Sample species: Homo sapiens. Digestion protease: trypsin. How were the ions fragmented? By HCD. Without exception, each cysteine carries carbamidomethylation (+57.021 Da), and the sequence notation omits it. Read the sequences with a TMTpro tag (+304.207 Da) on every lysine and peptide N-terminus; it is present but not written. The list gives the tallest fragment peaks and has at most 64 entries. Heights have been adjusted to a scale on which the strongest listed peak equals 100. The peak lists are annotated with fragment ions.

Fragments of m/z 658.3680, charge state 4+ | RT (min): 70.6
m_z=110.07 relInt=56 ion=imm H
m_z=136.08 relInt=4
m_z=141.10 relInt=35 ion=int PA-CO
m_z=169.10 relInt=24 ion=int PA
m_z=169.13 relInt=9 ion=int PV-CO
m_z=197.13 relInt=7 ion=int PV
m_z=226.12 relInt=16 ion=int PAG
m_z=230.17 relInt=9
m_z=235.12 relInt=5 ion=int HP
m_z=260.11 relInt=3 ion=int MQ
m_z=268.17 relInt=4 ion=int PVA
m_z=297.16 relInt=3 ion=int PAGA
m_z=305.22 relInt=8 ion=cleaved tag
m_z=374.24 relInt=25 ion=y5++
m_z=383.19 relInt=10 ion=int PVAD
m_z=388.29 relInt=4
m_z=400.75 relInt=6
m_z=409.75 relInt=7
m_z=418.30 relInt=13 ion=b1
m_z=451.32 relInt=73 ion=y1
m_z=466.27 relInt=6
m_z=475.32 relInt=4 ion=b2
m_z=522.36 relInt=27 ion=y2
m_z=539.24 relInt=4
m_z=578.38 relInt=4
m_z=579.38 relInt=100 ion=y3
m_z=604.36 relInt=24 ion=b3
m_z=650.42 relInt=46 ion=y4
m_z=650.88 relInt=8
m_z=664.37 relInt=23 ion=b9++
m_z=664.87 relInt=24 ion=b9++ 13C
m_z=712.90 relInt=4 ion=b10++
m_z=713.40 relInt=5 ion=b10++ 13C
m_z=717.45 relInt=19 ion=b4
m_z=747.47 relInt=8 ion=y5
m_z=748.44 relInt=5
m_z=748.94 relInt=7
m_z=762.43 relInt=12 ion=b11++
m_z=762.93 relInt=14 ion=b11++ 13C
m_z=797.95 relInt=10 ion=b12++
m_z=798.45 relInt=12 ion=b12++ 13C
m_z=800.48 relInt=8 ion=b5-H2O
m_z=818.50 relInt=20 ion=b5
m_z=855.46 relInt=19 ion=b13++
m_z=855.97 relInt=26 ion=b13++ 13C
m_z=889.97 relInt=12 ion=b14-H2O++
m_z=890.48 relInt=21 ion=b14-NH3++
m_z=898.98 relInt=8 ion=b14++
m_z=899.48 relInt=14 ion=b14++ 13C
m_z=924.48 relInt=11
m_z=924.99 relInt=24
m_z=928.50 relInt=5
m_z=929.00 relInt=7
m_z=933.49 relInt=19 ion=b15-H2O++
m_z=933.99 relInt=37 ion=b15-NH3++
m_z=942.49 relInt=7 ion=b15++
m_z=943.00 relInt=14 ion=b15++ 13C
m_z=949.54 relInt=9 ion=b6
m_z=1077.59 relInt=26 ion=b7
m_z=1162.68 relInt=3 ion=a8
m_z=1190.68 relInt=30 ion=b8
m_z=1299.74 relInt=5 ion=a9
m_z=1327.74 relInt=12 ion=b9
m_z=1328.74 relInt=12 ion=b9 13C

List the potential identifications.
  LGELTMQLHPVADSSPAGAK (0.99)

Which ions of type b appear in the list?
b1, b2, b3, b4, b5, b6, b7, b8, b9, b10, b11, b12, b13, b14 and b15.

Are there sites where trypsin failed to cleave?
None were missed.